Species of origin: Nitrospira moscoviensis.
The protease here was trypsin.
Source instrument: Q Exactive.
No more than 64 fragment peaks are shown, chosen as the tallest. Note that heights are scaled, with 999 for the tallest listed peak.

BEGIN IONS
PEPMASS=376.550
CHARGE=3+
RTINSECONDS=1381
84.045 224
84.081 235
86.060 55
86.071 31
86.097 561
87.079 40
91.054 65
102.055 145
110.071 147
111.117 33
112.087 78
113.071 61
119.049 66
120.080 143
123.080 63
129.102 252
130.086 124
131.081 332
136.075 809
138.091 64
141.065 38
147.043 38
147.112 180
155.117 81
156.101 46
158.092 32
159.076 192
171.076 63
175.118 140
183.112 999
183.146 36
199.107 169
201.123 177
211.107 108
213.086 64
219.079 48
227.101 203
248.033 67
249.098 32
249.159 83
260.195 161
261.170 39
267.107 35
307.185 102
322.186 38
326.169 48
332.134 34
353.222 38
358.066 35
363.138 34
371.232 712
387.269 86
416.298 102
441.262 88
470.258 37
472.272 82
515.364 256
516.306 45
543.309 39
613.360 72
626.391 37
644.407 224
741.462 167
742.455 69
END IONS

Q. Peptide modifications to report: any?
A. Negative.

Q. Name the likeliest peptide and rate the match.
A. EVGTPEVLRK - 99%

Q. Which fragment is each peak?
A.
84.045,imm. E-H2O
84.081,imm. K-NH3
86.097,imm. L/I
102.055,a1
112.087,imm. R-NH3
129.102,y1-H2O
130.086,y1-NH3
147.112,y1
201.123,a2
211.107,b2-H2O
326.169,int PEV
371.232,y6++
416.298,y3
441.262,y8-H2O++
515.364,y4
626.391,y5-H2O
644.407,y5
741.462,y6

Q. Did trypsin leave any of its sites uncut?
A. n = 1; after R9.

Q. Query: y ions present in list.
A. y1, y3, y4, y5 and y6.

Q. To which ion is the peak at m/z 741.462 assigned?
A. m/z 741.462 corresponds to y6, i.e. the last 6 residues (PEVLRK), charge 1+.